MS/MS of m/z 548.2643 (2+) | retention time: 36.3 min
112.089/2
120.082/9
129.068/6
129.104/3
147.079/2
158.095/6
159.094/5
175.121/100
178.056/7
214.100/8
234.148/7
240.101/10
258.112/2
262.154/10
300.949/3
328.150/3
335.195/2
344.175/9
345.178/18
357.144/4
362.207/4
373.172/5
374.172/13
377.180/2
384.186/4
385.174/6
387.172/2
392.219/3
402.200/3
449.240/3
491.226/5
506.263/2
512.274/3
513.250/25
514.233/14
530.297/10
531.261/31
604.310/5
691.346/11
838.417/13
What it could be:
#1 EQFSLNDSR	99%
Chemical formula: C45H70N14O18 | Monoisotopic mass: 1094.4993 Da | Matched intensity: 47% | Bond coverage: 7 of 8 | Source protein: Replication-associated protein RepC (C122C_0154, A0ABM9V439) | Residues whose order the peaks leave open: E1-Q2
Peak labels:
112.089/2 [R-NH3 immonium]
120.082/9 [F immonium]
129.068/6 [none]
129.104/3 [none]
147.079/2 [none]
158.095/6 [y1-NH3]
159.094/5 [none]
175.121/100 [y1]
178.056/7 [none]
214.100/8 [none]
234.148/7 [none]
240.101/10 [b2-H2O]
258.112/2 [b2]
262.154/10 [y2]
300.949/3 [none]
328.150/3 [none]
335.195/2 [none]
344.175/9 [none]
345.178/18 [none]
357.144/4 [none]
362.207/4 [none]
373.172/5 [none]
374.172/13 [none]
377.180/2 [y3]
384.186/4 [none]
385.174/6 [none]
387.172/2 [b3-H2O]
392.219/3 [none]
402.200/3 [none]
449.240/3 [none]
491.226/5 [y4]
506.263/2 [none]
512.274/3 [none]
513.250/25 [none]
514.233/14 [none]
530.297/10 [none]
531.261/31 [none]
604.310/5 [y5]
691.346/11 [y6]
838.417/13 [y7]

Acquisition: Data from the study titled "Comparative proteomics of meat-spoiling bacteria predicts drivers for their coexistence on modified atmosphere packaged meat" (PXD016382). Recorded for this sample: material: bacterial cells; medium: meat simulation medium; time: exponential growth phase. Protease: trypsin. Fragment spectra were generated by HCD and measured on Q Exactive HF-X.